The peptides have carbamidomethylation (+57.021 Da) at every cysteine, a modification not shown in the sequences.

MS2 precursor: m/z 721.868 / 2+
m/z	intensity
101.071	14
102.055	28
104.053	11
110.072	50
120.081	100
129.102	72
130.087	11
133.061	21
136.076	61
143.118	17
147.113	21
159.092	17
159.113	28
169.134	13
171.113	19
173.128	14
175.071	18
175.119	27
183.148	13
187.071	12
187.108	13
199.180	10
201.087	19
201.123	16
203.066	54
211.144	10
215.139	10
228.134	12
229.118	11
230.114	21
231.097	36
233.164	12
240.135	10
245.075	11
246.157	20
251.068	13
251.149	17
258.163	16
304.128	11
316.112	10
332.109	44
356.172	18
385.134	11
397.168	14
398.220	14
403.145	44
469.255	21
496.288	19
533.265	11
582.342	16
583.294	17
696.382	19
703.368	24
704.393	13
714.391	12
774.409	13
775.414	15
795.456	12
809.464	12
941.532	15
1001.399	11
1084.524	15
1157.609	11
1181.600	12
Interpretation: SDEAVNLAFHILN
Est. probability: 99%
PTMs: none
Formula: C64H99N17O21
Bonds covered: 6 of 12
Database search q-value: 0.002
Precursor neutral mass: 1441.721 Da
Termini: one end was not made by the enzyme
Peak labels:
102.055 Imm-E
110.072 Imm-H
120.081 Imm-F
133.061 y1+
175.071 a2+
203.066 b2+
228.134 y2-H2O+
229.118 y2-NH3+
316.112 DEA internal
332.109 b3+
356.172 AFH internal
385.134 b4-H2O+
398.220 FHI internal
403.145 b4+
469.255 LAFH internal
496.288 y4+
714.391 y6+

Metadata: Species sampled: Pocillopora acuta. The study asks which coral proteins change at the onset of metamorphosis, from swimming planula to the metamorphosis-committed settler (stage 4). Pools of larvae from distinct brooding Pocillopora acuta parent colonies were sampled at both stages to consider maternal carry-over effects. The sample: material: whole larvae (pool of 10); time: stage 4 settler. Digestion: trypsin. The mass spectrometer used was Q Exactive HF, with HCD as the fragmentation method.